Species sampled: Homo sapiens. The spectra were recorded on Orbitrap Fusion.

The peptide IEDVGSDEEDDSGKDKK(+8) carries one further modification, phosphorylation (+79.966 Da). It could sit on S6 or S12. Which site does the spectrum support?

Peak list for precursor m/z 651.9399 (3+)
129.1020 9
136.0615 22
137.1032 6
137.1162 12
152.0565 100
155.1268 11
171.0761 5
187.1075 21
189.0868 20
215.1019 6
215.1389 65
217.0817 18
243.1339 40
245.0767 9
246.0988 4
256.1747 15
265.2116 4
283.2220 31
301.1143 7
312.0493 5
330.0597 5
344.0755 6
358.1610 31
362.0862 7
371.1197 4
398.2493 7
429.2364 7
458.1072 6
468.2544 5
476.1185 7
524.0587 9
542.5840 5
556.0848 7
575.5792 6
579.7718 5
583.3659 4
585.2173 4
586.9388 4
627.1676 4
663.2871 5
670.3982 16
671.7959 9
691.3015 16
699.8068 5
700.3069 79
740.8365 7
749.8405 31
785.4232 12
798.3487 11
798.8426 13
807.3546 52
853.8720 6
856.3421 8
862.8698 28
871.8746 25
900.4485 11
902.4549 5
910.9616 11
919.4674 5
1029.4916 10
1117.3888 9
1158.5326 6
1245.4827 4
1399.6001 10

Placement on S6 fits y6 at 670.3982, y7 at 785.4232 and y8 at 900.4485; placement on S12 does not. The modification lies on S6, hence IEDVGS(ph)DEEDDSGKDKK(+8).

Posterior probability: 0.99
Labelled peaks: y1 at 155.1268; y2 at 283.2220; y3 at 398.2493; y5 at 583.3659; y6 at 670.3982; y7 at 785.4232; y8 at 900.4485; y9 at 1029.4916; y10 at 1158.5326; y10++ at 579.7718; y15++ at 856.3421; b2 at 243.1339; b3 at 358.1610; y1-H2O at 137.1162; y2-H2O at 265.2116; y12-H3PO4++ at 671.7959; y13-H3PO4 at 1399.6001; y13-H3PO4++ at 700.3069; y14-H3PO4++ at 749.8405; y15-H3PO4++ at 807.3546; y16-H3PO4++ at 871.8746; a2 at 215.1389; internal DV-CO at 187.1075; internal DV at 215.1019; internal ED-CO at 217.0817; internal ED at 245.0767